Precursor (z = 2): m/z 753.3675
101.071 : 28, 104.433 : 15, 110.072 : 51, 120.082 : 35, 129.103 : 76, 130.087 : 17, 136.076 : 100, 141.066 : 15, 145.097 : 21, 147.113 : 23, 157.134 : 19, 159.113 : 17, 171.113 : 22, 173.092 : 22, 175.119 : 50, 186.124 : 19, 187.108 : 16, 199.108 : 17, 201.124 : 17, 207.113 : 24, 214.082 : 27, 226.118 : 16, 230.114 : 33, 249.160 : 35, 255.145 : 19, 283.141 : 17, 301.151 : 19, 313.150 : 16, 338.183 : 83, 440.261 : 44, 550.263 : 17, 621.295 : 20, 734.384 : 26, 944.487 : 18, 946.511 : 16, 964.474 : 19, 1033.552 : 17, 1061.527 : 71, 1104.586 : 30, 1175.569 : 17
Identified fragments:
y1+ +R 175.12
y2+ +Y 338.18
y4+ +PD 550.26
y5+ +A 621.30
y6+ +I 734.38
y8+ +TE 964.47
y9+ +P 1061.53
y10+ +N 1175.57
b3-H2O+ 214.08
b4-H2O+ 313.15
internal SVN-H2O 283.14
internal SVN 301.15
imm(Y) 136.08
Match: SGSVNPTEIAPDYR 0.99
Modified residues: none | Elemental formula: C64H100N18O24 | Precursor error: +3.1 ppm | Intensity explained: 41% | Backbone bonds with an ion: 8 of 13 | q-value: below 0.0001 | From protein: Peptidoglycan D,D-transpeptidase MrdA (mrdA, A0ABR4RLM9) | Location: 492-505 | Species: Bordetella bronchiseptica | Observed mass: 1504.720 Da | Order taken from the database: S1-V4, T7-E8, P11-D12

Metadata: Organism of origin: Bordetella bronchiseptica. The study examines how Bordetella species cope with copper excess. Bacteria grown in Stainer-Scholte medium with or without 2 mM CuSO4 were analysed by shotgun proteomics of soluble and insoluble fractions to find copper-induced proteins. Recorded for this sample: material: cells; medium: Stainer-Scholte medium. enzyme=trypsin. The spectra were recorded on Q Exactive.